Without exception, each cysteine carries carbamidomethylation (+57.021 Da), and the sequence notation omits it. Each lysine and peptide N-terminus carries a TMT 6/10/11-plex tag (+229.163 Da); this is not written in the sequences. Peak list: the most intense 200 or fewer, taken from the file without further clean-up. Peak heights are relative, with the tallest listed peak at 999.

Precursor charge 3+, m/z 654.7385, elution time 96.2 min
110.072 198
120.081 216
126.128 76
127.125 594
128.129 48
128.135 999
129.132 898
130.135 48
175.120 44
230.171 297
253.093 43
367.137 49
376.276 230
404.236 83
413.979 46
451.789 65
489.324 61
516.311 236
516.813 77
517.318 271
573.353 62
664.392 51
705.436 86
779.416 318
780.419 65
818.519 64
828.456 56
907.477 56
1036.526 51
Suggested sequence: SKVEEILSELK - 99%
Mods: only the fixed ones; Elemental formula: C80[13C]12H159N16[15N]3O26; Calculated monoisotopic mass: 1961.2017 Da; Precursor error: -4.1 ppm; Bond coverage: 5 of 10; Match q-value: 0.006; From protein: Apolipoprotein Bb, tandem duplicate 1 isoform X1 (apobb.1, A0A8M2B7H0); Protein's organism: Danio rerio; Measured neutral mass: 1961.194 Da
Ions assigned: 376.276 y1, 705.436 y4, 818.519 y5, 451.789 b4++, 516.311 b5++, 664.392 b8-NH3++, 230.171 cleaved tag, 126.128 tag reporter, 127.125 tag reporter, 128.129 tag reporter, 128.135 tag reporter, 129.132 tag reporter, 130.135 tag reporter, 516.813 b5++ 13C

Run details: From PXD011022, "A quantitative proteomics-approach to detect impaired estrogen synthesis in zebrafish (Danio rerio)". Species: Danio rerio. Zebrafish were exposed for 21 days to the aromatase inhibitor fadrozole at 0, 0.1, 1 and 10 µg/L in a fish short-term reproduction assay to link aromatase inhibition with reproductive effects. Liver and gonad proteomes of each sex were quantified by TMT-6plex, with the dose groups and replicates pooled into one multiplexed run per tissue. Sample conditions: material: liver; time: 21 days exposure. The protease used was trypsin. The data come from Q Exactive.